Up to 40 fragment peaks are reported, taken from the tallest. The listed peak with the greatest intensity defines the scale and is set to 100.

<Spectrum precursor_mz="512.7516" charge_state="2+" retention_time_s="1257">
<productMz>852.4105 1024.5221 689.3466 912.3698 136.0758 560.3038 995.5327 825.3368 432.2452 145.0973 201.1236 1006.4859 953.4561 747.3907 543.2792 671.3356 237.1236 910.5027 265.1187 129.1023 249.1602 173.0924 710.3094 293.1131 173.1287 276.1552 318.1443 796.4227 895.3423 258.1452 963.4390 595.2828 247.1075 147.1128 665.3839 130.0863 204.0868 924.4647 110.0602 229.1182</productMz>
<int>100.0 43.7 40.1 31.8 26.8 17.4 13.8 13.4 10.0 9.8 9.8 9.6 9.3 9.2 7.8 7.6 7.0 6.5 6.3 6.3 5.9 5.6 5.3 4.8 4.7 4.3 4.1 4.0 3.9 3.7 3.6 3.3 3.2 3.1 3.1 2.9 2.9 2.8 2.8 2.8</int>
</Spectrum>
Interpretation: ATYEQGVEK
Reliability: 99%
Alternatives: none found
PTMs: none | Theoretical neutral mass: 1023.4873 Da | Mass error: +1.3 ppm | From protein: T cell receptor beta variable 20-1 (TRBV20-1, A0A075B6N2) | Order not shown by the fragments: G6-V7
Peak labels: y1+ (147.11); y2+ (276.16); y4+ (432.25); y5+ (560.30); y6+ (689.35); y7+ (852.41); y8+ (953.46); b2+ (173.09); y1-H2O+ (129.10); y1-NH3+ (130.09); y2-H2O+ (258.15); y5-NH3+ (543.28); y6-H2O+ (671.34); b3-H2O+ (318.14); a2+ (145.10); int(VE-CO) (201.12); int(VE) (229.12); int(TY-CO) (237.12); int(TY-H2O) (247.11); int(TY) (265.12); int(YE) (293.11); Imm-Y (136.08)

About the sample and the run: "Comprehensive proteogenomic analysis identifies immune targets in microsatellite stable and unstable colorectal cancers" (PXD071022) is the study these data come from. Sampled organism(s): Homo sapiens. Conditions of this sample: material: primary tumor tissue (colon); clinical group: colorectal adenocarcinoma; extract: HLA class I peptides (W6/32 immunoprecipitation). The peptides were not produced by a protease digestion step. The mass spectrometer was Orbitrap Ascend.